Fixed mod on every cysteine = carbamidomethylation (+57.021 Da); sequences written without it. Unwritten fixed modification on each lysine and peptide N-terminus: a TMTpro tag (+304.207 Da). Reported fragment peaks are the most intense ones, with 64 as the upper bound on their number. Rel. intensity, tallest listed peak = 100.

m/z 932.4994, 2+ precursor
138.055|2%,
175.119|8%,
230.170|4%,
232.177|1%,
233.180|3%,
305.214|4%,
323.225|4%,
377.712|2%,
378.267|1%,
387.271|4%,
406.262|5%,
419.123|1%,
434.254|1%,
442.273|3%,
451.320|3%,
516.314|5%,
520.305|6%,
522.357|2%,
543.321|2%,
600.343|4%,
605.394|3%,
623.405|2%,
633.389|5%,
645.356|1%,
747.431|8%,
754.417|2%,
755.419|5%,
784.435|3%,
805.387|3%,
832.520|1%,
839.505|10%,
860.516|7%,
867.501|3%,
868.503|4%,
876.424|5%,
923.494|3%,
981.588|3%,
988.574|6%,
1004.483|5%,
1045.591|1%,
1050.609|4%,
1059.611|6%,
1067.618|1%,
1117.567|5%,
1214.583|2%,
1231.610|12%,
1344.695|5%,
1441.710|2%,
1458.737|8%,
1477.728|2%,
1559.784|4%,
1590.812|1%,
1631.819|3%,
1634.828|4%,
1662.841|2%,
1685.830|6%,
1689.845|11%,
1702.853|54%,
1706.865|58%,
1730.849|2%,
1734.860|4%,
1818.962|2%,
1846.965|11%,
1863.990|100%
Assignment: TNINLQACEELVR 99%
Mods: only the fixed ones; Formula: C72[13C]7H135N21[15N]2O26S; Error: -0.1 ppm; Explained intensity: 49%
Fragment assignments: 175.119 is y1; 305.214 is intact tag; 378.267 is a1; 387.271 is y3; 406.262 is b1; 419.123 is int(CEE); 516.314 is y4; 520.305 is b2; 605.394 is a3; 633.389 is b3; 645.356 is y5; 747.431 is b4; 805.387 is y6; 832.520 is a5; 860.516 is b5; 876.424 is y7; 923.494 is p-H2O++; 988.574 is b6; 1004.483 is y8; 1059.611 is b7; 1117.567 is y9; 1214.583 is y10-NH3; 1231.610 is y10; 1344.695 is y11; 1441.710 is y12-NH3; 1458.737 is y12; 1477.728 is b10; 1590.812 is b11; 1863.990 is p

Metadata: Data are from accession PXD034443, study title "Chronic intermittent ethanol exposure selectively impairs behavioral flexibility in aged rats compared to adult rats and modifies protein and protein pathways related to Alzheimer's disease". The sample originates from Rattus norvegicus. Sample details: material: hippocampus; time: aged (70 weeks old at start); tmt mix: ethanol gavage and water gavage rats; fraction: 20. Cleavage enzyme: trypsin. Tandem mass spectra were obtained on Q Exactive HF.